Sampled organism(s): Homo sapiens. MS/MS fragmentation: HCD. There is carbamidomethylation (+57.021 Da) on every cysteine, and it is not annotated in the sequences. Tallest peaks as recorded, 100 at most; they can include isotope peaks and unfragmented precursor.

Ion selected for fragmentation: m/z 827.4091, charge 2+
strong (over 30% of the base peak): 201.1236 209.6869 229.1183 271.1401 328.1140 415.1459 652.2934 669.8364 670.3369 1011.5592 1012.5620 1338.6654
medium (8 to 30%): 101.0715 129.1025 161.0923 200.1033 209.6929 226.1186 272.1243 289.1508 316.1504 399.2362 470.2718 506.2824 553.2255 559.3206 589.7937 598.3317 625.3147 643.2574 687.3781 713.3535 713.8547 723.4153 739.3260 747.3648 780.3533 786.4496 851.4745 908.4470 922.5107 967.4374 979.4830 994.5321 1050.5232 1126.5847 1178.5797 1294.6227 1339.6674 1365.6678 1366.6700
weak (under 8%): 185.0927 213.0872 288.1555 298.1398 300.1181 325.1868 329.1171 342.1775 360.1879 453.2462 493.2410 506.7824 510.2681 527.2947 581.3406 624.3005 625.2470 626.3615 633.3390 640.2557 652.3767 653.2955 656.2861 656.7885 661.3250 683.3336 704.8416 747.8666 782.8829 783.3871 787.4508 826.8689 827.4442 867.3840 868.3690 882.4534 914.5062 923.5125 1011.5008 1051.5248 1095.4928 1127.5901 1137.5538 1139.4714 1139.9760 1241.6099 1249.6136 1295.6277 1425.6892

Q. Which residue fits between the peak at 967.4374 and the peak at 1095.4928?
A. Observed 128.0554, residue mass 128.0586, matched to glutamine (Q).

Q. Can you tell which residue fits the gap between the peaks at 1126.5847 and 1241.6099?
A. That is a gap of 115.0252, so it matches aspartate (D) (residue mass 115.0269).

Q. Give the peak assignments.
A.
161.09  y2
289.15  y3
360.19  y4
559.32  y6
687.38  y7
786.45  y8
914.51  y9
1011.56  y10
506.28  y10²⁺
1126.58  y11
1241.61  y12
1338.67  y13
669.84  y13²⁺
1425.69  y14
713.35  y14²⁺
229.12  b2
316.15  b3
643.26  b6
868.37  b8
967.44  b9
1095.49  b10
1294.62  b12
1365.67  b13
683.33  b13²⁺
747.36  b14²⁺
782.88  b15²⁺
271.14  y3-H2O
272.12  y3-NH3
342.18  y4-H2O
994.53  y10-NH3
661.33  y13-NH3²⁺
704.84  y14-NH3²⁺
298.14  b3-H2O
625.25  b6-H2O
201.12  a2
288.16  a3
185.09  internal-SP
200.10  internal-AQ
213.09  internal-PD
226.12  internal-PQ
300.12  internal-SPD
325.19  internal-PQV
328.11  internal-PDD
399.24  internal-QKAA
415.15  internal-SPDD
453.25  internal-PQVQ
553.23  internal-PDDPQ
581.34  internal-PQVQK
652.29  internal-PDDPQV
652.38  internal-PQVQKA
101.07  Imm-Q
329.12  internal-PDD M+1
506.78  y10²⁺ M+1
653.30  internal-PDDPQV M+1
670.34  y13²⁺ M+1
713.85  y14²⁺ M+1
747.87  b14²⁺ M+1
783.39  b15²⁺ M+1
787.45  y8 M+1
1012.56  y10 M+1
1127.59  y11 M+1
1295.63  b12 M+1
1339.67  y13 M+1
1366.67  b13 M+1

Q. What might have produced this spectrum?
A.
  DLSPDDPQVQKAAQAA, probability 0.99

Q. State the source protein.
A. Cystatin-M (CST6, Q15828), residues 40 to 55.

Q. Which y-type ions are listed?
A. y2, y3, y4, y6, y7, y8, y9, y10, y11, y12, y13 and y14.

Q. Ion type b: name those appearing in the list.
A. b2, b3, b6, b8, b9, b10, b12, b13, b14 and b15.

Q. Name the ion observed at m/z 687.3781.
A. The peak at m/z 687.3781 comes from y7, that is, the last 7 residues (QKAAQAA), charge 1+.